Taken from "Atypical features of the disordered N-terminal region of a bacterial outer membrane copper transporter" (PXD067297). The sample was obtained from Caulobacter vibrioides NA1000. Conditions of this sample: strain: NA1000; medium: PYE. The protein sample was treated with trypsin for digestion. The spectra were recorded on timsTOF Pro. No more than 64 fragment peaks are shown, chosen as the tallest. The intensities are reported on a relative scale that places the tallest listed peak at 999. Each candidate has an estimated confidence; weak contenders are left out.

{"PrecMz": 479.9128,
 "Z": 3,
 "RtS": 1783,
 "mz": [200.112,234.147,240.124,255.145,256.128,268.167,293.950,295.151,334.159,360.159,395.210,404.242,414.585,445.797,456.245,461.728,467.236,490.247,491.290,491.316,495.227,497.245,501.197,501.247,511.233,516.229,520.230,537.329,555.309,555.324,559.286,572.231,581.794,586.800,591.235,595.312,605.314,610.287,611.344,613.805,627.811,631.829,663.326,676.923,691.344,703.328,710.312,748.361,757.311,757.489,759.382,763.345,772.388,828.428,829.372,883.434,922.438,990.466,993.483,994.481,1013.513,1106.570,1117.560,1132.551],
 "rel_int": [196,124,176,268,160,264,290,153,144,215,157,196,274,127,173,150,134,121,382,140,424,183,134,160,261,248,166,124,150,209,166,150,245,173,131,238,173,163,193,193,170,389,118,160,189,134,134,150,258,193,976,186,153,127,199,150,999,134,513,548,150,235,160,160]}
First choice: IAM[Oxidation]IAYMHSLGSK (confidence 0.99)
Modified residues: oxidation on M3; Chemical formula: C63H104N16O18S2; Precursor error: +0.7 ppm; Cleavages seen: 6 of 12
What each peak is: y8 922.438, y7 759.382, y9 isotope 994.481, y9 993.483, int M[Oxidation]IAY 495.227, y5 491.290, b3-CH4SO 268.167, y10 1106.570, y9(2+) 497.245, y8(2+) 461.728, y2 234.147